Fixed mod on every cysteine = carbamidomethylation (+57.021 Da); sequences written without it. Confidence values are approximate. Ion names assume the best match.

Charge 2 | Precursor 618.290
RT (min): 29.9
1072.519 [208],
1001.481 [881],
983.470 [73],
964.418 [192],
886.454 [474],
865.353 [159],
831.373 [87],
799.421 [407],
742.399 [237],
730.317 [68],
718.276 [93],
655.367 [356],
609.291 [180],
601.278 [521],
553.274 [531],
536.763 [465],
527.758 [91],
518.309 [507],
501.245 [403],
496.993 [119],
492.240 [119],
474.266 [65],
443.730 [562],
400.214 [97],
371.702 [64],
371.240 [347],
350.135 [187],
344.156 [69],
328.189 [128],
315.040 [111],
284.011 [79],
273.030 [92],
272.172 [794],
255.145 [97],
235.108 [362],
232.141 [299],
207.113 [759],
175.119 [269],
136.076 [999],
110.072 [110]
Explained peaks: 175.119: y1 +R; 272.172: y2 +P; 371.240: y3 +V; 518.309: y4 +F; 655.367: y5 +H; 328.189: y5^2; 742.399: y6 +S; 371.702: y6^2; 799.421: y7 +G; 400.214: y7^2; 886.454: y8 +S; 443.730: y8^2; 1001.481: y9 +D; 501.245: y9^2; 1072.519: y10 +A; 536.763: y10^2; 235.108: b2 +YA; 350.135: b3 +D; 718.276: b7; 865.353: b8 +F; 964.418: b9 +V; 255.145: y2-17; 983.470: y9-18; 492.240: y9-18^2; 527.758: y10-18^2; 207.113: a2; 609.291: precursor-18^2; 110.072: imm(H); 136.076: imm(Y)
Proposed peptides: {"YADSGSHFVPR": 0.90}
Modifications: none
Formula: C55H78N16O17
Bond coverage: 10 of 10
Protein's organism: Homo sapiens
Neutral mass: 1234.565 Da

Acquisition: Sample from Homo sapiens. Fragmented using HCD.